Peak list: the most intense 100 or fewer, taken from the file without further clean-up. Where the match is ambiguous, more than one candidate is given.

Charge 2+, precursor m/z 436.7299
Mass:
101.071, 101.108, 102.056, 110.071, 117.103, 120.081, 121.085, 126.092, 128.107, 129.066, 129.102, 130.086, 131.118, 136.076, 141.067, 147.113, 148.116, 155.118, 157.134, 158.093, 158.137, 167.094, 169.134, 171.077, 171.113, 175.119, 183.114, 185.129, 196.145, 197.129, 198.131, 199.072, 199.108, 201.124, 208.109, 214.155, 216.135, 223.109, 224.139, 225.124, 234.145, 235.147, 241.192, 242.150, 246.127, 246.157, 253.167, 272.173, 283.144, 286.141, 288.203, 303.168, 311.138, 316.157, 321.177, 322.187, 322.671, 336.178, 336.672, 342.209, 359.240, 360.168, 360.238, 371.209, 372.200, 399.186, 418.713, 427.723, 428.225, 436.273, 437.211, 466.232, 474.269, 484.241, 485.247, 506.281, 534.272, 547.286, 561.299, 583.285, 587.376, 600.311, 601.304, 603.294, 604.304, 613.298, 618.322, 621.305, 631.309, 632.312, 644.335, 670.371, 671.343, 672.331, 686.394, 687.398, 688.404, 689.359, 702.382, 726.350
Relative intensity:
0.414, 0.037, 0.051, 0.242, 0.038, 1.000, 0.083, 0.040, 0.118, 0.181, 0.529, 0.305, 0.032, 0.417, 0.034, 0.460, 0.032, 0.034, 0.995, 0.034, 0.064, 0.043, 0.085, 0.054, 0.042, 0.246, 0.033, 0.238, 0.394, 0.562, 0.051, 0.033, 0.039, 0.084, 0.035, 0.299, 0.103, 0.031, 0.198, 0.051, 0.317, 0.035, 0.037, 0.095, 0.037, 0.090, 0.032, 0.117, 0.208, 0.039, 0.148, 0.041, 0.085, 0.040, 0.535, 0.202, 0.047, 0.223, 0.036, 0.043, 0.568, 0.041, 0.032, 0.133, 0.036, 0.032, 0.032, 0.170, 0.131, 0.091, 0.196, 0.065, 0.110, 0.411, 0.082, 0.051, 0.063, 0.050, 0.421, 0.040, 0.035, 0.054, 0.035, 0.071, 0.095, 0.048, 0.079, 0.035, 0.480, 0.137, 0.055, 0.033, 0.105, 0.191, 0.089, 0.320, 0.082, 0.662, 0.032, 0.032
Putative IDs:
1. QIFYSSK [near certain]
Formula: C41H61N9O12
Theoretical neutral mass: 871.4440 Da
Share of listed intensity explained: 43%
Backbone bonds with an ion: 5 of 6
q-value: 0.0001
Fragment ions:
m/z 147.113: y1
m/z 234.145: y2
m/z 321.177: y3
m/z 484.241: y4
m/z 631.309: y5
m/z 316.157: y5^2
m/z 242.150: b2
m/z 726.350: b6
m/z 129.102: y1-18
m/z 130.086: y1-17
m/z 216.135: y2-18
m/z 303.168: y3-18
m/z 466.232: y4-18
m/z 613.298: y5-18
m/z 224.139: b2-18
m/z 225.124: b2-17
m/z 371.209: b3-18
m/z 534.272: b4-18
m/z 621.305: b5-18
m/z 101.071: a1
m/z 214.155: a2
m/z 427.723: prec-18^2
m/z 101.108: immonium K
m/z 120.081: immonium F
m/z 136.076: immonium Y
m/z 121.085: immonium F isotope
m/z 148.116: y1 isotope
m/z 235.147: y2 isotope
m/z 428.225: prec-18^2 isotope
m/z 485.247: y4 isotope
m/z 632.312: y5 isotope

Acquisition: The biological material was derived from Bombyx mori. Recorded for this sample: material: whole animal; time: egg, freshly laid (white); stage: egg. Protease for the digest: trypsin. The peptide ions were fragmented by HCD; the mass spectrometer was Orbitrap Exploris 480.